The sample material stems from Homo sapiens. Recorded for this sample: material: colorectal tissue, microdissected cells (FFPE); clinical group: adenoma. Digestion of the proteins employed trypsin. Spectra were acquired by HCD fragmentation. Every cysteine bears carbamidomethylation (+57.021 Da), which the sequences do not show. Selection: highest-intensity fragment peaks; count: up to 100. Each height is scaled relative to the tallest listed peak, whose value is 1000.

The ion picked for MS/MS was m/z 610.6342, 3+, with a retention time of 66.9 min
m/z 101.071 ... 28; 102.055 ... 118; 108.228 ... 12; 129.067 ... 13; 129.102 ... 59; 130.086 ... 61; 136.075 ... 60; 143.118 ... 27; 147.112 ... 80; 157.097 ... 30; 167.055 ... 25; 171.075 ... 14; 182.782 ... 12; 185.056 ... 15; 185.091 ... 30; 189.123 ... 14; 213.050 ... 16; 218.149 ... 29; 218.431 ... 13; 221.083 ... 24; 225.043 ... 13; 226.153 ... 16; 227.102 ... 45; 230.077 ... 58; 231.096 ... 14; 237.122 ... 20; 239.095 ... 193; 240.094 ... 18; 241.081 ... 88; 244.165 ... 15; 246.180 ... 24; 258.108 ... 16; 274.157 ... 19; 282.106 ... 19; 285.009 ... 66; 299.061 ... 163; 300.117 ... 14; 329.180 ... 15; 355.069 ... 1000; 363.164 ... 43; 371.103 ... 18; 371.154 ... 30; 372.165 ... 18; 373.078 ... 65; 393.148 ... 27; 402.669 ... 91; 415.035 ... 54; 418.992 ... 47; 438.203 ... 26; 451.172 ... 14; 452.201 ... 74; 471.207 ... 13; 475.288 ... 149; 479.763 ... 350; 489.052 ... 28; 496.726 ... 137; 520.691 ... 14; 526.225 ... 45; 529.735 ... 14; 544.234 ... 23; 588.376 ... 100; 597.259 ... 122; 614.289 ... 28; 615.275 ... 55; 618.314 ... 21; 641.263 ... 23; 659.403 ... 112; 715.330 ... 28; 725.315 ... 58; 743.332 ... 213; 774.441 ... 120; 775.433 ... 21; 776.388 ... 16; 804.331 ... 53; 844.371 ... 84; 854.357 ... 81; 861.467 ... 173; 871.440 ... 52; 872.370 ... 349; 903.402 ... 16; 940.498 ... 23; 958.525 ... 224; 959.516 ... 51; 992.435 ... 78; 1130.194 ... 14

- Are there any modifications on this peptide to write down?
  No modifications to list.

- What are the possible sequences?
  EEREAQEPSDAITQVK, 0.99

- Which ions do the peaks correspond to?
  101.071 imm(Q); 102.055 a1; 129.102 y1-H2O; 130.086 y1-NH3; 147.112 y1; 157.097 internal PS-CO; 185.091 internal PS; 227.102 internal EP; 231.096 a2; 241.081 b2-H2O; 246.180 y2; 258.108 internal QE; 282.106 internal PSD-H2O; 300.117 internal PSD; 329.180 internal TQV; 363.164 b6-H2O++; 371.154 internal PSDA; 372.165 b6++; 475.288 y4; 479.763 y9++; 526.225 b4-H2O; 544.234 b4; 588.376 y5; 597.259 b5-H2O; 615.275 b5; 659.403 y6; 725.315 b6-H2O; 743.332 b6; 774.441 y7; 854.357 b7-H2O; 861.467 y8; 872.370 b7; 940.498 y9-H2O; 958.525 y9

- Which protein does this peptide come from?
  Brefeldin A-inhibited guanine nucleotide-exchange protein 3 (ARFGEF3, Q5TH69), residues 952 to 967.

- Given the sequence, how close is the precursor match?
  The m/z calculates to 610.6340, so the error is +0.3 ppm.